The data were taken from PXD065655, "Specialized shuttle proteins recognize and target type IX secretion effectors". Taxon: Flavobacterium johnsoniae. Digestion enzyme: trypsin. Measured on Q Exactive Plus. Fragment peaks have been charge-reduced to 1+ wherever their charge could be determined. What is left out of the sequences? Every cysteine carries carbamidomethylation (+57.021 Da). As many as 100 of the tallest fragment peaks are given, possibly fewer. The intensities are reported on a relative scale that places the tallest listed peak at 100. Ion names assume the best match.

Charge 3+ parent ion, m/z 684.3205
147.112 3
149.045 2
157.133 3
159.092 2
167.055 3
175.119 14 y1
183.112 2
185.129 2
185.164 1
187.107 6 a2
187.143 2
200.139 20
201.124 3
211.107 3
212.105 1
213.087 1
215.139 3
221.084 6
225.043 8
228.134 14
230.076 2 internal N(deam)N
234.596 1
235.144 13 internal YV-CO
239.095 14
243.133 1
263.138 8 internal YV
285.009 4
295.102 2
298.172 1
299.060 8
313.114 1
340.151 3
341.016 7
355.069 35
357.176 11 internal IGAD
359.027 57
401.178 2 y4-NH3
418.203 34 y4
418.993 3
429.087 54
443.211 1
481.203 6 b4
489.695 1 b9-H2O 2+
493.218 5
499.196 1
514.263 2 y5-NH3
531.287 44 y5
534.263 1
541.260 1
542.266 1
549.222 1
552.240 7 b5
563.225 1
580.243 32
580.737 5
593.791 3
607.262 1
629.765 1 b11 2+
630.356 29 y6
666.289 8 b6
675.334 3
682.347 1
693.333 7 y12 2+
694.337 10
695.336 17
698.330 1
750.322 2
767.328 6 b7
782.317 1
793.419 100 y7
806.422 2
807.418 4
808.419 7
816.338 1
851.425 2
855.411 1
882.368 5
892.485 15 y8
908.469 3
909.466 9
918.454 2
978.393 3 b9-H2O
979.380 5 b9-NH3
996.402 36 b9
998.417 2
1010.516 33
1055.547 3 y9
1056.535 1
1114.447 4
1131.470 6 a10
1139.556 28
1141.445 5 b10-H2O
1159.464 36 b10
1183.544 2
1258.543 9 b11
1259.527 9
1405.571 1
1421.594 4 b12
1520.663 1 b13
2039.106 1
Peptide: DVEHANTN(deam)NYVYVIGADR
Reliability: 0.85
Could also be: DVEHANTNN(deam)YVYVIGADR 0.10
Elemental formula: C88H131N25O32 | Theoretical neutral mass: 2049.9392 Da | Precursor mass error: +0.2 ppm | Intensity explained: 47% | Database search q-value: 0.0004 | Measured neutral mass: 2049.940 Da | Residues the ladder does not order: D1-H4, N8-N9, G15-D17